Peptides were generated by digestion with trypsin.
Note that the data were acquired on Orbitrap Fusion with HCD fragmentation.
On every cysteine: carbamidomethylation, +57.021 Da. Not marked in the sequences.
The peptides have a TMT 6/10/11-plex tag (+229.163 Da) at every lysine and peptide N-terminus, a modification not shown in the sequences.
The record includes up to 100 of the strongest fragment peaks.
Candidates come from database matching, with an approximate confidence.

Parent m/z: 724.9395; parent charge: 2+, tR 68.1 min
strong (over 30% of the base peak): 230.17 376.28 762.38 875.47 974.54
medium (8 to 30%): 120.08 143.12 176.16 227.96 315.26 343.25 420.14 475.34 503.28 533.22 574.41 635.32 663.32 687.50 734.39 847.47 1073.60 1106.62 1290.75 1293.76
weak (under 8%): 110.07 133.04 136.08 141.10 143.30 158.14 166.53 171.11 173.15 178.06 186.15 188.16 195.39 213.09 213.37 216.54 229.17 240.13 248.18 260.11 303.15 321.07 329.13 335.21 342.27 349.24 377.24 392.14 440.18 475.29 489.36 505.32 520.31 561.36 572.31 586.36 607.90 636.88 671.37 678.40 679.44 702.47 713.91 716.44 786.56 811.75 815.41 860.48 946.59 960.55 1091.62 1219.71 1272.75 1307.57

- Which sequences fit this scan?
  ICCVIVVK
ID confidence: almost certain, 99%

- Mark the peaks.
  tag ion at 230.17 | b(5) at 875.47 | y(1) at 376.28 | b(4) at 762.38 | b(6) at 974.54 | y(2) at 475.34 | b(3) at 663.32 | y(3) at 574.41 | y(4) at 687.50 | b(1) at 343.25 | a(1) at 315.26 | y(7) at 1106.62 | a(4) at 734.39 | a(3) at 635.32 | internal CCV at 420.14 | b(2) at 503.28 | b(7) at 1073.60 | internal CCVI at 533.22 | a(5) at 847.47 | y(6) at 946.59 | y(5) at 786.56 | imm(C(cam)) at 133.04 | internal CC at 321.07 | internal CV at 260.11 | a(2) at 475.29

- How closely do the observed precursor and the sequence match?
  m/z (calc) = 724.9403; error = -1.1 ppm.

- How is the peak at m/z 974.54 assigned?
  Peak at m/z 974.54, assigned b(6): the first 6 residues (ICCVIV), charge 1+.

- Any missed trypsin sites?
  Missed cleavages: none.

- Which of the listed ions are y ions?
  y1, y2, y3, y4, y5, y6 and y7.